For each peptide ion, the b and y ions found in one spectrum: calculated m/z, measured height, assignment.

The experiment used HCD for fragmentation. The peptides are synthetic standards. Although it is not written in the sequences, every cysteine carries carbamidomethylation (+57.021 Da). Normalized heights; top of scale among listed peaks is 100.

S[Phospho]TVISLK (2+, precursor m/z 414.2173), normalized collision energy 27
• 147.113 → 24 <y1>
• 230.660 → 1 <y4++>
• 260.197 → 11 <y2>
• 269.053 → 1 <b2>
• 280.194 → 10 <y5++>
• 347.229 → 44 <y3>
• 368.122 → 4 <b3>
• 460.313 → 100 <y4>
• 559.381 → 67 <y5>
• 660.429 → 28 <y6>

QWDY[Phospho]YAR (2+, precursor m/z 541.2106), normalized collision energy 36
• 175.119 → 49 <y1>
• 246.156 → 24 <y2>
• 315.145 → 1 <b2>
• 409.219 → 31 <y3>
• 477.181 → 1 <y6++>
• 652.249 → 49 <y4>
• 767.276 → 100 <y5>
• 953.355 → 11 <y6>

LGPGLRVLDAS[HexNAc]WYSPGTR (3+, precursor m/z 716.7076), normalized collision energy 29
• 175.119 → 6 <y1>
• 215.624 → 5 <y4++>
• 430.241 → 45 <y4>
• 433.711 → 3 <y7++>
• 496.798 → 4 <b10++>
• 517.273 → 59 <y5>
• 594.372 → 4 <b6>
• 680.336 → 80 <y6>
• 693.441 → 4 <b7>
• 806.525 → 3 <b8>
• 866.416 → 23 <y7>
• 908.467 → 4 <b15++>
• 921.552 → 100 <b9>
• 992.589 → 14 <b10>

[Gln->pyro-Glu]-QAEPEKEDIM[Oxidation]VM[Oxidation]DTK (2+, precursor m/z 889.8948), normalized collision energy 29
• 147.113 → 33 <y1>
• 183.076 → 10 <b2>
• 248.160 → 99 <y2>
• 363.187 → 36 <y3>
• 510.223 → 47 <y4>
• 609.291 → 23 <y5>
• 621.291 → 24 <y10++>
• 734.339 → 100 <y12++>
• 756.327 → 18 <y6>
• 795.352 → 28 <b7>
• 869.411 → 23 <y7>
• 910.379 → 49 <b8>
• 984.438 → 31 <y8>
• 1023.463 → 18 <b9>
• 1113.480 → 29 <y9>
• 1170.498 → 19 <b10>
• 1241.575 → 20 <y10>
• 1269.567 → 14 <b11>
• 1467.671 → 12 <y12>
• 1531.629 → 11 <b13>

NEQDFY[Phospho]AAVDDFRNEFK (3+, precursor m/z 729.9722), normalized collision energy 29
• 147.113 → 27 <y1>
• 244.093 → 43 <b2>
• 294.181 → 22 <y2>
• 372.151 → 11 <b3>
• 420.722 → 8 <y6++>
• 478.235 → 7 <y7++>
• 585.283 → 9 <y9++>
• 656.320 → 49 <y11++>
• 777.835 → 43 <y12++>
• 851.369 → 59 <y13++>
• 908.883 → 100 <y14++>
• 955.463 → 11 <y7>
• 972.912 → 10 <y15++>
• 1070.490 → 22 <y8>
• 1240.596 → 8 <y10>

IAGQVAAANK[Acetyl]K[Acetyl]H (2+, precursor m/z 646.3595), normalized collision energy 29
• 156.077 → 8 <y1>
• 185.128 → 28 <b2>
• 242.150 → 7 <b3>
• 326.182 → 15 <y2>
• 370.208 → 28 <b4>
• 461.759 → 3 <y8++>
• 469.277 → 11 <b5>
• 496.288 → 12 <y3>
• 540.314 → 4 <b6>
• 554.299 → 3 <y10++>
• 610.331 → 15 <y4>
• 681.368 → 40 <y5>
• 752.405 → 57 <y6>
• 823.442 → 100 <y7>
• 922.510 → 54 <y8>
• 1107.591 → 17 <y10>
• 1178.628 → 4 <y11>

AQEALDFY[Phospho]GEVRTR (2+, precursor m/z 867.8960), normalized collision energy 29
• 175.119 → 14 <y1>
• 200.103 → 71 <b2>
• 276.167 → 13 <y2>
• 329.146 → 53 <b3>
• 400.183 → 49 <b4>
• 432.268 → 13 <y3>
• 513.267 → 13 <b5>
• 531.336 → 28 <y4>
• 554.253 → 63 <y8++>
• 611.766 → 30 <y9++>
• 628.294 → 27 <b6>
• 668.308 → 33 <y10++>
• 703.827 → 68 <y11++>
• 717.400 → 38 <y6>
• 768.348 → 57 <y12++>
• 775.362 → 8 <b7>
• 832.377 → 12 <y13++>
• 960.430 → 43 <y7>
• 1018.392 → 5 <b8>
• 1107.498 → 100 <y8>
• 1222.525 → 83 <y9>
• 1335.609 → 44 <y10>
• 1406.646 → 30 <y11>
• 1459.625 → 6 <b12>
• 1535.689 → 23 <y12>

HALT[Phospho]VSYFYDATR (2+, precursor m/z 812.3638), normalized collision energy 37
• 175.119 → 18 <y1>
• 209.103 → 100 <b2>
• 276.167 → 1 <y2>
• 322.187 → 9 <b3>
• 347.204 → 44 <y3>
• 462.231 → 6 <y4>
• 625.294 → 8 <y5>
• 772.362 → 12 <y6>
• 935.426 → 13 <y7>
• 1022.458 → 42 <y8>
• 1121.526 → 19 <y9>

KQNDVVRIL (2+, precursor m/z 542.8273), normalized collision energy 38
• 132.102 → 11 <y1>
• 245.186 → 4 <y2>
• 257.161 → 7 <b2>
• 401.287 → 16 <y3>
• 420.738 → 6 <b7++>
• 477.280 → 3 <b8++>
• 500.355 → 28 <y4>
• 585.299 → 3 <b5>
• 599.424 → 47 <y5>
• 684.367 → 3 <b6>
• 714.451 → 27 <y6>
• 828.494 → 100 <y7>
• 956.552 → 80 <y8>